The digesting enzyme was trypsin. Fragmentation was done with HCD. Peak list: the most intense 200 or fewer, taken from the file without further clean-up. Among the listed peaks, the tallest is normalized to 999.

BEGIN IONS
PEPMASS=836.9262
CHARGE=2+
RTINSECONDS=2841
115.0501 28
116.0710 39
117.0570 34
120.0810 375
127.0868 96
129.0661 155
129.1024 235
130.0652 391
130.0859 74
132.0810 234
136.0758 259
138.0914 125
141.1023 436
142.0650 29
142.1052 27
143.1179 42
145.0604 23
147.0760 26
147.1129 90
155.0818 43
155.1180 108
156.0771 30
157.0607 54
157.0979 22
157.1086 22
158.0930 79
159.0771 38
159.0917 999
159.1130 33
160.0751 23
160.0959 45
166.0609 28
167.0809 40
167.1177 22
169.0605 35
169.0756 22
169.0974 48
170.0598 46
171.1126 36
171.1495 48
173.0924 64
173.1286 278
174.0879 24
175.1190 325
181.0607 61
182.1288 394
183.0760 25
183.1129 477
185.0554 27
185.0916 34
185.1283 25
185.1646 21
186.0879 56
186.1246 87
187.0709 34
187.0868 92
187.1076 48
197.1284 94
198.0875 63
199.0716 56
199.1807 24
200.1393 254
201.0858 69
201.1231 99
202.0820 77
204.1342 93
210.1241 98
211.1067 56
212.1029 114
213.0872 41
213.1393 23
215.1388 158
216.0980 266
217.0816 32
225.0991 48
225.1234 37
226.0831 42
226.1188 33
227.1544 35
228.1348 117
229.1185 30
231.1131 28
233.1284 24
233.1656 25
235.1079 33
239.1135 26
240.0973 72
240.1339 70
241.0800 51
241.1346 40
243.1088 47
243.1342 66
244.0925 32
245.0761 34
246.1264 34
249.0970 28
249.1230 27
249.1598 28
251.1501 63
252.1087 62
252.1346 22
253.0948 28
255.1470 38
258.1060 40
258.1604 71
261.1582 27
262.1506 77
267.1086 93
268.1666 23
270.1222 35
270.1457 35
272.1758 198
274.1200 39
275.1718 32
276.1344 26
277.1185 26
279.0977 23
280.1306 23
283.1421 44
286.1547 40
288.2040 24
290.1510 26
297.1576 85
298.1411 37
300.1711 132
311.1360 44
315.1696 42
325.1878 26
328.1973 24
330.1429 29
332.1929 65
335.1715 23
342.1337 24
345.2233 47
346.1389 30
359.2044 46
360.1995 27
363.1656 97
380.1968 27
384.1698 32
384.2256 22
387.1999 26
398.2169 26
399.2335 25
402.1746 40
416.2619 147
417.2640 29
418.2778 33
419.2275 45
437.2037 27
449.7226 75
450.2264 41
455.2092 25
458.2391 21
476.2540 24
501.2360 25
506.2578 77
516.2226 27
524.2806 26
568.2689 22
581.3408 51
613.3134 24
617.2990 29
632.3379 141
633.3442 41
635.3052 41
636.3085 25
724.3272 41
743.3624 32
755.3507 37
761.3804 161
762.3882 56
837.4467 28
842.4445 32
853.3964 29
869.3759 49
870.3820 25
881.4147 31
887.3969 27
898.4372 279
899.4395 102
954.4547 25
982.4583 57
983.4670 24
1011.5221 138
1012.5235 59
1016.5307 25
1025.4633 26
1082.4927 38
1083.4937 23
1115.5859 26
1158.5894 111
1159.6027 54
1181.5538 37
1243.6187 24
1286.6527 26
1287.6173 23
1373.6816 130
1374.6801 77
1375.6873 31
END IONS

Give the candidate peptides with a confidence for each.
1. IWSQFLHESEAGLR [high, 95%]

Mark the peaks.
175.12 is y1; 288.20 is y2; 345.22 is y3; 416.26 is y4; 632.34 is y6; 761.38 is y7; 898.44 is y8; 449.72 is y8(2+); 1011.52 is y9; 1158.59 is y10; 1286.65 is y11; 1373.68 is y12; 300.17 is b2; 387.20 is b3; 157.11 is y1-H2O; 158.09 is y1-NH3; 328.20 is y3-NH3; 399.23 is y4-NH3; 743.36 is y7-H2O; 881.41 is y8-NH3; 272.18 is a2; 359.20 is a3; 240.10 is int(EAG-H2O); 258.11 is int(EAG); 363.17 is int(SQF); 384.17 is int(WSQ-H2O); 398.22 is int(FLH); 402.17 is int(WSQ); 476.25 is int(SQFL); 120.08 is imm(F); 159.09 is imm(W); 160.10 is imm(W) 13C; 417.26 is y4 13C; 450.23 is y8(2+) 13C; 633.34 is y6 13C; 762.39 is y7 13C; 899.44 is y8 13C; 1012.52 is y9 13C; 1159.60 is y10 13C; 1374.68 is y12 13C; 1375.69 is y12 13C2

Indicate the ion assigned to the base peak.
The m/z 159.0917 peak is imm(W), meaning the immonium ion of tryptophan.

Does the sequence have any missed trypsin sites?
Missed sites: 0.

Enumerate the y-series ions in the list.
y1, y2, y3, y4, y6, y7, y8, y9, y10, y11 and y12.

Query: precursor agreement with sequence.
Error in ppm: +0.6 (calculated m/z 836.9257).